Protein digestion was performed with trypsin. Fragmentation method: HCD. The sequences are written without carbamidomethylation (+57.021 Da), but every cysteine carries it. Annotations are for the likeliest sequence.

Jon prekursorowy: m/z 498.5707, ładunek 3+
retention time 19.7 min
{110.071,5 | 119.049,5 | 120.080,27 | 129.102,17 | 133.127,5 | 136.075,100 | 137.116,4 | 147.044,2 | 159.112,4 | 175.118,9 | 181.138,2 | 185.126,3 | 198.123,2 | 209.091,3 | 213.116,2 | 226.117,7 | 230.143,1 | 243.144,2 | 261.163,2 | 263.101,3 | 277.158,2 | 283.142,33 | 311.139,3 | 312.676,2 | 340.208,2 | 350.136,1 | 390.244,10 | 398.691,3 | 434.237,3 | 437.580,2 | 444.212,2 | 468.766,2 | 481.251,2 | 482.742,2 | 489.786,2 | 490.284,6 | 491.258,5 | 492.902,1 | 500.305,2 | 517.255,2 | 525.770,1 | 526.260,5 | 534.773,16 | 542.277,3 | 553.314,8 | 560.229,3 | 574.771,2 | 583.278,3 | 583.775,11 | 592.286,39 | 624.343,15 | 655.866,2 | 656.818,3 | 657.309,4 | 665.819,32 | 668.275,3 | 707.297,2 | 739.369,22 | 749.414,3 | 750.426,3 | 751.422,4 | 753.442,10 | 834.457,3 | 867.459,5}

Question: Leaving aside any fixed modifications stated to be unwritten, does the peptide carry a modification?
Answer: Modifications to report: none.

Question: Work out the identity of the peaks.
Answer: 175.12 (y1) | 390.24 (y3) | 277.16 (y4++) | 624.34 (y5) | 312.68 (y5++) | 739.37 (y6) | 867.46 (y7) | 434.24 (y7++) | 491.26 (y8++) | 534.77 (y9++) | 592.29 (y10++) | 665.82 (y11++) | 311.14 (b2) | 482.74 (y8-NH3++) | 525.77 (y9-H2O++) | 526.26 (y9-NH3++) | 583.28 (y10-H2O++) | 583.78 (y10-NH3++) | 656.82 (y11-H2O++) | 657.31 (y11-NH3++) | 283.14 (a2) | 243.14 (internal NK) | 263.10 (internal FD) | 120.08 (imm F) | 136.08 (imm Y)

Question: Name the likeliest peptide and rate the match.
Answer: YFDSNKDAYSKR
Estimated probability: 99%

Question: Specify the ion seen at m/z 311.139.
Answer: m/z 311.139 = b2; the first 2 residues (YF), charge 1+.

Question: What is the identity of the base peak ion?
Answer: m/z 136.075 is identified as imm Y, representing the immonium ion of tyrosine.